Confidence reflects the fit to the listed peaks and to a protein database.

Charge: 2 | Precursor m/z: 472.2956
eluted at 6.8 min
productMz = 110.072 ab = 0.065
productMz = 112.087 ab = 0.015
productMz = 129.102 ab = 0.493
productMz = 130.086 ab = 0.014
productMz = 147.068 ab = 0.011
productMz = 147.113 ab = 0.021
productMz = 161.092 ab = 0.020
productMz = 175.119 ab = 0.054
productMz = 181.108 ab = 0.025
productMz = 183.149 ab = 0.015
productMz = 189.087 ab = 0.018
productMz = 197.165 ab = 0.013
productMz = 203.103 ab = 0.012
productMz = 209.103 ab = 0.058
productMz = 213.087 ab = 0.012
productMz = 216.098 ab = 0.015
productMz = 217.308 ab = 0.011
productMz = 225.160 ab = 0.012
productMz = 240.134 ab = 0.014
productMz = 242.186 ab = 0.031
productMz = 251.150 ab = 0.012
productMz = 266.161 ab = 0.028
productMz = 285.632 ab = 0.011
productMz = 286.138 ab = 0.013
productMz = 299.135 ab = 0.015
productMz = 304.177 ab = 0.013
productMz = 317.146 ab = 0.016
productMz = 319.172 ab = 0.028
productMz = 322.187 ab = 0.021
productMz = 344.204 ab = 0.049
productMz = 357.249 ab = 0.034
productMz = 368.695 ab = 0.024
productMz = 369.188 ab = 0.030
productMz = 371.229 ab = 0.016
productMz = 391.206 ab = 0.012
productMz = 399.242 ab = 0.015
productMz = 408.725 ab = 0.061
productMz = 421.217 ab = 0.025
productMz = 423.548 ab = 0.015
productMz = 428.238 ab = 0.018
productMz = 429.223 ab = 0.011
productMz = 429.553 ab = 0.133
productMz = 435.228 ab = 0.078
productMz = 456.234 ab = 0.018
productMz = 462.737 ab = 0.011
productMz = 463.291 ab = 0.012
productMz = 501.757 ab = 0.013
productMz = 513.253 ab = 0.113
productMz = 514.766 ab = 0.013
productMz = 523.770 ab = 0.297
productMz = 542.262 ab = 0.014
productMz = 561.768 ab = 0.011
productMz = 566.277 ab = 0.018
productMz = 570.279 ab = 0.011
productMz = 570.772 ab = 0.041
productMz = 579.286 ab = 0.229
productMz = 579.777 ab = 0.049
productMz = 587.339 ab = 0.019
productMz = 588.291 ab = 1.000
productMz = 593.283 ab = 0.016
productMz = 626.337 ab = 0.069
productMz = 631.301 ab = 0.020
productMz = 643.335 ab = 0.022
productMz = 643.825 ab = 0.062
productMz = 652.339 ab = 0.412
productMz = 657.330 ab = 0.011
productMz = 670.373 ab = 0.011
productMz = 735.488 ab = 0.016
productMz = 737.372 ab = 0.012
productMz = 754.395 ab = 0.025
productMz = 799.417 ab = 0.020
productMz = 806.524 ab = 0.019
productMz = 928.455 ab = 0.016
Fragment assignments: 147.113 (y1) | 357.249 (y3) | 735.488 (y6) | 806.524 (y7) | 209.103 (b2) | 322.187 (b3) | 587.339 (b5) | 399.242 (b7^2) | 129.102 (y1-H2O) | 130.086 (y1-NH3) | 242.186 (y2-H2O) | 304.177 (b3-H2O) | 181.108 (a2) | 463.291 (prec-H2O^2) | 110.072 (immonium H)
Assignment: HAIHKPIK, fairly confident, 90%
Modifications: none
Bonds covered: 5 of 7
Source protein: RP-S13, rpsM (A0A0F7SIK2)
Position in protein: 133-140
Organism: Phaffia rhodozyma
Precursor neutral mass: 942.577 Da
Probable second peptide in the scan: TSQLGHGSR, 2+, precursor 471.74. Ions: 175.119 (y1) | 189.087 (b2) | 317.146 (b3) | 319.172 (y3) | 456.234 (y4) | 513.253 (y5) | 626.337 (y6) | 754.395 (y7)

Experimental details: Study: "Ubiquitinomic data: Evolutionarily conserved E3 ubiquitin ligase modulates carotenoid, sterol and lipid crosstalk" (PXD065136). Sample species: Phaffia rhodozyma. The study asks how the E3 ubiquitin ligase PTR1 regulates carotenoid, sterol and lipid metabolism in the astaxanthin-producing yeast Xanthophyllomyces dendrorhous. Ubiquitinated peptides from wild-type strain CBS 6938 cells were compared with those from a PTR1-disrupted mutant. Sample conditions: strain: CBS 6938; genotype: wild type; material: cells; time: 12 h culture; extract: K-ε-GG ubiquitin remnant peptide enrichment. Digestion protease: trypsin. Spectra were recorded on Q Exactive HF-X using HCD fragmentation.